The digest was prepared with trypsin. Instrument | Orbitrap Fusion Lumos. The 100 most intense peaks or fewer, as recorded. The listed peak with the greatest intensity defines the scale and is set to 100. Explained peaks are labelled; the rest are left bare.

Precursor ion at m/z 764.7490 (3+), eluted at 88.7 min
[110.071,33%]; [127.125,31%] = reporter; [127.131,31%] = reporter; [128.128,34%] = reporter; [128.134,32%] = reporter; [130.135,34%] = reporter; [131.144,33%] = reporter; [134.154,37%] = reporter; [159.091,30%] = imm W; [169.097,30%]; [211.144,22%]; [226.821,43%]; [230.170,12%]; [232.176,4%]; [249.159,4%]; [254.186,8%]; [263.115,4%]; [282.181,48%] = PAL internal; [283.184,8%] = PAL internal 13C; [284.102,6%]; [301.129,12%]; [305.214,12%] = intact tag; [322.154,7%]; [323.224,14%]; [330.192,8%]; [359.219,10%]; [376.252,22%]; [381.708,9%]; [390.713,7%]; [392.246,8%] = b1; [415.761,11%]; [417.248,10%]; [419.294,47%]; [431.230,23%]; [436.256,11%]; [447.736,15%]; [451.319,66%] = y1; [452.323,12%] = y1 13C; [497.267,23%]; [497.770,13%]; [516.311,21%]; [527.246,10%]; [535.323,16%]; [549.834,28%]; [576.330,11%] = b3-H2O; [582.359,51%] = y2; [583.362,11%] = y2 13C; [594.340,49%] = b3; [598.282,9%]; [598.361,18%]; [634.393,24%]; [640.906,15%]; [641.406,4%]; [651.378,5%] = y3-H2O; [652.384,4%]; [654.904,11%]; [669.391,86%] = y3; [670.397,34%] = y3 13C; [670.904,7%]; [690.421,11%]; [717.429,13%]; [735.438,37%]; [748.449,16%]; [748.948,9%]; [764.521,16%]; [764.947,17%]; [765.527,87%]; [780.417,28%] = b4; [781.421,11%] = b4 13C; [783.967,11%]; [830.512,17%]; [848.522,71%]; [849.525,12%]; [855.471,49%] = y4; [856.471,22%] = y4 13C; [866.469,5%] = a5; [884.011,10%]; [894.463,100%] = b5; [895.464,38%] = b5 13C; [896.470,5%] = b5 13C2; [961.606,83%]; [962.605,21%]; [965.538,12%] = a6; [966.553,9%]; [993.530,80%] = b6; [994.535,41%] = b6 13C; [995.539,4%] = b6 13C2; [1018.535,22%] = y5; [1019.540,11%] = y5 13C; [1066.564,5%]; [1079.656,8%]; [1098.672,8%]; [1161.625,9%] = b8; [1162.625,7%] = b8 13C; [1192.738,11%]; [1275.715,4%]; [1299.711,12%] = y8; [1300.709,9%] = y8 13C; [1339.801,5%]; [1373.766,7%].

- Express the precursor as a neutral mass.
  The value is 2291.225 Da, the product of (m/z − 1.00728) and 3.

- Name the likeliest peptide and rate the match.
  [TMTpro]-STTWNVPALYWSMK[TMTpro] 99%